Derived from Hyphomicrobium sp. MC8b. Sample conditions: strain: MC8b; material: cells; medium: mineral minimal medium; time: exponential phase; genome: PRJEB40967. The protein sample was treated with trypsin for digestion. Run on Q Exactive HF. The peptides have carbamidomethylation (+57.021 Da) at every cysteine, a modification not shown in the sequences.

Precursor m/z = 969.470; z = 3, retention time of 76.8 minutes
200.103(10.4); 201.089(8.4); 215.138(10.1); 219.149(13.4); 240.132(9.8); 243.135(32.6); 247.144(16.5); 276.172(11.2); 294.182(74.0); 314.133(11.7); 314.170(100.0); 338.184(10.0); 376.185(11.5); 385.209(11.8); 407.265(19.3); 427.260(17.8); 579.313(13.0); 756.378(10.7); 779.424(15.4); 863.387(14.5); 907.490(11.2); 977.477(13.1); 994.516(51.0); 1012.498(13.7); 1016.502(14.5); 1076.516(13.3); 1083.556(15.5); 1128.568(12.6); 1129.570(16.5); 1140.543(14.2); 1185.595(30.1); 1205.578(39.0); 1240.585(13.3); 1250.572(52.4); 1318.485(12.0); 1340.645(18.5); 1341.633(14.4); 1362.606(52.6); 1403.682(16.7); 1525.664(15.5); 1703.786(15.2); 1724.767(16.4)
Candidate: ALELAEEKQAVAQYGSSDSGASLGDIFK and a sodium ion in place of a proton (+21.982 Da), position not fixed by the fragments
Confidence: probable, 90%
Identified fragments:
200.103(10.4) (int QA); 201.089(8.4) (int AE); 215.138(10.1) (int LE-CO); 219.149(13.4) (?); 240.132(9.8) (?); 243.135(32.6) (int LE); 247.144(16.5) (?); 276.172(11.2) (y2-H2O); 294.182(74.0) (y2); 314.133(11.7) (?); 314.170(100.0) (b3); 338.184(10.0) (y6-NH3²⁺); 376.185(11.5) (int DIF); 385.209(11.8) (?); 407.265(19.3) (y3); 427.260(17.8) (b4); 579.313(13.0) (y5); 756.378(10.7) (b7); 779.424(15.4) (y7); 863.387(14.5) (?); 907.490(11.2) (y9); 977.477(13.1) (y10-NH3); 994.516(51.0) (y10); 1012.498(13.7) (?); 1016.502(14.5) (?); 1076.516(13.3) (?); 1083.556(15.5) (b10); 1128.568(12.6) (?); 1129.570(16.5) (?); 1140.543(14.2) (y22²⁺); 1185.595(30.1) (?); 1205.578(39.0) (?); 1240.585(13.3) (y24²⁺); 1250.572(52.4) (b25²⁺); 1318.485(12.0) (?); 1340.645(18.5) (?); 1341.633(14.4) (?); 1362.606(52.6) (y14); 1403.682(16.7) (?); 1525.664(15.5) (y15); 1703.786(15.2) (?); 1724.767(16.4) (y17)